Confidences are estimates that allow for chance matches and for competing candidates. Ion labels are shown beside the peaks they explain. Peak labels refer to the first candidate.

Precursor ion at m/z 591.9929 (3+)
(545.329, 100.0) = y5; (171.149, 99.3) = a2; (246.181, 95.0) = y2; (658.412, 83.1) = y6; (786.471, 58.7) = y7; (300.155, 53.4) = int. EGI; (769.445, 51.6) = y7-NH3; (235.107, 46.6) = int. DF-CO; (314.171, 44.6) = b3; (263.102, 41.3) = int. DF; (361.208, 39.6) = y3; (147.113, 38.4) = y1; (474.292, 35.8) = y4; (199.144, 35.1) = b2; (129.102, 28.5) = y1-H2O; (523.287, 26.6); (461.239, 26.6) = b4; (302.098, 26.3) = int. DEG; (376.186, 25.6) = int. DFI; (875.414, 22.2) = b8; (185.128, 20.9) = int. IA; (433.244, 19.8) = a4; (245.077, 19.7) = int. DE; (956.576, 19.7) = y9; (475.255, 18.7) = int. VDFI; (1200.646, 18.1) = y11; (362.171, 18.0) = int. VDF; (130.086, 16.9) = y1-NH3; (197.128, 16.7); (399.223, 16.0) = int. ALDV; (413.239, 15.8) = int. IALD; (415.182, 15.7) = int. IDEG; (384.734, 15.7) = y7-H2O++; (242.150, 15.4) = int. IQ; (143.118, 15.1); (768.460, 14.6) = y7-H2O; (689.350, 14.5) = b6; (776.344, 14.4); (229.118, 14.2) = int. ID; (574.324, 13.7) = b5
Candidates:
1. VVDFIDEGIQIALDVK, probability 99%
Modifications: none | Calculated monoisotopic mass: 1772.9560 Da | Explained intensity: 94% | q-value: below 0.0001 | Protein match: glycine hydroxymethyltransferase (LOC127377667, A0A8C4H5R4) | Measured neutral mass: 1772.957 Da | Order not fixed by the main ion series: none

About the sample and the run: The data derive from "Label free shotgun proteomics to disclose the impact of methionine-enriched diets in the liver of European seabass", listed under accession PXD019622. Species of origin: Dicentrarchus labrax. Experimental condition: material: liver; time: 85 days of feeding. The enzyme used for digestion was trypsin. MS/MS acquired on Q Exactive.